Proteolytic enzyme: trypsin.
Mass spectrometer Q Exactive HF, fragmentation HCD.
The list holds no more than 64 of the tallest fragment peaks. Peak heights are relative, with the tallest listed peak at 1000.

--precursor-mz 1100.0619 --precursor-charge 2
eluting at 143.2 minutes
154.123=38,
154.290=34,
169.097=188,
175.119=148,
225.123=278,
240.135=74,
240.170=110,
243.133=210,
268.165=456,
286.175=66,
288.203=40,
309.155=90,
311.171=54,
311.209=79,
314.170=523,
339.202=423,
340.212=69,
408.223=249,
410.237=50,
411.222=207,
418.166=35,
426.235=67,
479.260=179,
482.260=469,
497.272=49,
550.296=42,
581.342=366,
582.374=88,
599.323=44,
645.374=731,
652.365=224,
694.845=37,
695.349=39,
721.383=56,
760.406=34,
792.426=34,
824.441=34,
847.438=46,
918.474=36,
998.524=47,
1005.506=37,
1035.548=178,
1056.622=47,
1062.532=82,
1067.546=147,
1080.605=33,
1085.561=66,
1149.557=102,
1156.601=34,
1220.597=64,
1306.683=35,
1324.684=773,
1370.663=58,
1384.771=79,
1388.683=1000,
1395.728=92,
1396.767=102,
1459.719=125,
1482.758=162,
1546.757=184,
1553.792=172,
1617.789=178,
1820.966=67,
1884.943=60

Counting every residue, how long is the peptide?
The peptide has 24 residues.

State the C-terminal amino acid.
R, that is, arginine.

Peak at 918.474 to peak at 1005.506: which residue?
Taking the difference yields 87.032, in agreement with serine (S), residue mass 87.032.

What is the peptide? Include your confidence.
ATAAPAVASAPAASGSASDPLM(+15.99)LR
Match confidence: very high
Other possibilities: none

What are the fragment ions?
y1 175.119, int AAP 240.135, int PAV 268.165, y2 288.203, int AAPA 311.171, int APAV 339.202, int PAVAS 426.235, int PAVASA 497.272, y5 645.374, y14(2+) 694.845, y14(2+) 13C 695.349, y6 760.406, y7 847.438, y8 918.474, y10-CH4SO 998.524, y9 1005.506, y10 1062.532, y11-CH4SO 1085.561, y11 1149.557, y12-CH4SO 1156.601, y12 1220.597, y14-CH4SO 1324.684, y14-H2O 1370.663, y14 1388.683, y15-CH4SO 1395.728, y15 1459.719, y16-CH4SO 1482.758, y16 1546.757, y17-CH4SO 1553.792, y17 1617.789, y20 1884.943

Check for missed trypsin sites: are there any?
Missed cleavages: none.

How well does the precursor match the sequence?
Since the calculated m/z is 1100.0573, the error works out to +4.1 ppm.